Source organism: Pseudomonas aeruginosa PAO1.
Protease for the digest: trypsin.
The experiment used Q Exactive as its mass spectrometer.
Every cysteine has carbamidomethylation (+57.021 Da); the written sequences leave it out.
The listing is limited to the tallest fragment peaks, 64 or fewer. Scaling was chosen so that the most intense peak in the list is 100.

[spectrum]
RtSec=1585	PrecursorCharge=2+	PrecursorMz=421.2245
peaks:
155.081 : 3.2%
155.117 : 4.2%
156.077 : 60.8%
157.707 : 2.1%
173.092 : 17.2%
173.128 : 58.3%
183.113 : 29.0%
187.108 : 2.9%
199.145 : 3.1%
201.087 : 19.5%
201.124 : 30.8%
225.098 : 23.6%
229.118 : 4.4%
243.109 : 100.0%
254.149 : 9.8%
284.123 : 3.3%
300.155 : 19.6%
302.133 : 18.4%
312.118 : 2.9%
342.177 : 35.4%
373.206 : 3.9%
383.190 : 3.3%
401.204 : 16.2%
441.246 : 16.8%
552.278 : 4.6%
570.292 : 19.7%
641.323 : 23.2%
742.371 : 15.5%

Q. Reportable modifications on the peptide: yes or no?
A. The answer is no.

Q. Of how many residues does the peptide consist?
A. The peptide has 8 residues.

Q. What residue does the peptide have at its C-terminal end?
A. H, histidine.

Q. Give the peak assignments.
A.
156.077: y1 +H
243.109: y2 +S
342.177: y3 +V
441.246: y4 +V
570.292: y5 +E
641.323: y6 +A
742.371: y7 +T
201.124: b2 +VT
401.204: b4 +AE
225.098: y2-H2O
552.278: y5-H2O
183.113: b2-H2O
254.149: b3-H2O
383.190: b4-H2O
173.128: a2
373.206: a4
155.081: int(TA-H2O)
173.092: int(TA)
187.108: int(VS)
199.145: int(VV)
201.087: int(AE)
229.118: int(EV)
284.123: int(TAE-H2O)
300.155: int(AEV)
302.133: int(TAE)

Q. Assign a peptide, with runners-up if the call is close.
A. VTAEVVSH (confidence 99%)

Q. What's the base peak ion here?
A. For m/z 243.109, the assignment is y2: the last 2 residues (SH), charge 1+.

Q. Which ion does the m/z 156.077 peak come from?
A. At m/z 156.077 the ion is y1, which denotes the last residue (H), charge 1+.